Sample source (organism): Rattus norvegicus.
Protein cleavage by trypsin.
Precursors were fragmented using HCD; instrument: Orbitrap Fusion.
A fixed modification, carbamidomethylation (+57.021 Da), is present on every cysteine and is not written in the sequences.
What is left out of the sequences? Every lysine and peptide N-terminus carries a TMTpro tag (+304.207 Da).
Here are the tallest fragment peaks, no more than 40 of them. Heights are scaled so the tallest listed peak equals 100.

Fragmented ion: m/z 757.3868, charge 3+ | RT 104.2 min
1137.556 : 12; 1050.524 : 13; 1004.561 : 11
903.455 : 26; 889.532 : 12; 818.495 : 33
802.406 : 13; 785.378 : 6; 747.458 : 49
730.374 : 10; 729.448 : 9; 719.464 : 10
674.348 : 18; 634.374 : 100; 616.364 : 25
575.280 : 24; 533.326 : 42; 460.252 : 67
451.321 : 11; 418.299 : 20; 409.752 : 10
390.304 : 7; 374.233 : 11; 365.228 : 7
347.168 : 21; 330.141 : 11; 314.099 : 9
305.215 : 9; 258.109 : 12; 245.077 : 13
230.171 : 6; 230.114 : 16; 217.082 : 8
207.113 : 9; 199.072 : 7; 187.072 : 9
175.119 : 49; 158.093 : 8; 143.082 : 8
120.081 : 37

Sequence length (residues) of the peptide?
It has 18 residues.

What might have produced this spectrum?
IDTIAADESFTQVDIGDR
Estimated confidence: almost certain

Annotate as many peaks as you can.
imm(F) 120.081
internal-AA 143.082
y1-NH3 158.093
y1 175.119
internal-AD 187.072
internal-DT-H2O 199.072
internal-DT 217.082
internal-TQ 230.114
internal-DE 245.077
internal-AAD 258.109
tag ion 305.215
y3-NH3 330.141
y3 347.168
a1 390.304
b1 418.299
y4 460.252
b2 533.326
y5 575.280
b3-H2O 616.364
b3 634.374
y6 674.348
a4 719.464
b4-H2O 729.448
b4 747.458
y7-NH3 785.378
y7 802.406
b5 818.495
b6 889.532
y8 903.455
b7 1004.561
y9 1050.524
y10 1137.556

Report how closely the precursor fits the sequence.
Theoretical m/z 757.3872; mass error -0.6 ppm.

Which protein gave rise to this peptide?
receptor protein-tyrosine kinase (Epha4, D3ZZK3), residues 145 to 162.

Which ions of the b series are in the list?
b1, b2, b3, b4, b5, b6 and b7.